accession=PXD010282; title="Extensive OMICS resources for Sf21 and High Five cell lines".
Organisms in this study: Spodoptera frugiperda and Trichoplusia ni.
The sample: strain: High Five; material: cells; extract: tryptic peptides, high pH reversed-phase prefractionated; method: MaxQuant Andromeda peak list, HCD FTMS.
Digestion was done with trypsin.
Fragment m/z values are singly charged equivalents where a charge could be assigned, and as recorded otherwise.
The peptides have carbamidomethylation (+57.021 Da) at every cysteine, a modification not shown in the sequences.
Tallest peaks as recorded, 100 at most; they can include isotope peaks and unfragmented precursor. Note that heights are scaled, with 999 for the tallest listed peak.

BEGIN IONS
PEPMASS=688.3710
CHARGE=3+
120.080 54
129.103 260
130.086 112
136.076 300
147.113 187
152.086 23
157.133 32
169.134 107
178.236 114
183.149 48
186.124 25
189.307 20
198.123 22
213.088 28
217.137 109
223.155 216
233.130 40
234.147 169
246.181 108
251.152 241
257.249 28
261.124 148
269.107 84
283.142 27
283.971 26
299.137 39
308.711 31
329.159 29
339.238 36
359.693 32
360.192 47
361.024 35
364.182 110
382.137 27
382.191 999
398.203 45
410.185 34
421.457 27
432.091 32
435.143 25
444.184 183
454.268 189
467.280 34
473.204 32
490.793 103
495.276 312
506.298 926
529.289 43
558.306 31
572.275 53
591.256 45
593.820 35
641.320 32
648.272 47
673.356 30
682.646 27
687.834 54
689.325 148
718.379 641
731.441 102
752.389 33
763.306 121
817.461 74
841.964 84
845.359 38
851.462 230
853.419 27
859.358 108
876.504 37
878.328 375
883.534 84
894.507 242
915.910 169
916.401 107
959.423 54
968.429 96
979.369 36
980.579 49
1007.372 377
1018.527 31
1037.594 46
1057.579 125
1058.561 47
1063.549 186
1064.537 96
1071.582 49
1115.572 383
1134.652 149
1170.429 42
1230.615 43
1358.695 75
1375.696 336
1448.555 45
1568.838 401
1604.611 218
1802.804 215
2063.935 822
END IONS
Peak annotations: 129.103 = y1-H2O, 130.086 = y1-NH3, 136.076 = Y immonium, 147.113 = y1, 217.137 = a2, 246.181 = y2, 299.137 = internal PSN, 339.238 = internal PLK, 359.693 = y6++, 360.192 = internal PYV, 364.182 = b3-H2O, 382.191 = b3, 398.203 = internal PSNV, 454.268 = internal PLKD, 467.280 = a4, 473.204 = internal PDPY, 495.276 = b4, 506.298 = y4, 558.306 = b10-NH3++, 572.275 = internal PDPYV, 718.379 = y6, 1018.527 = y9, 1115.572 = y10, 1230.615 = y11, 1358.695 = y12, 1568.838 = y14
Candidates:
- IMHIPLKDPSNVPDPYVK, 0.99
Modified residues: none; Calculated monoisotopic mass: 2062.0921 Da; Precursor error: -0.5 ppm; Intensity explained: 43%; Bonds covered: 10 of 17; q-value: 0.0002; Taxon: Trichoplusia ni; Neutral mass: 2062.091 Da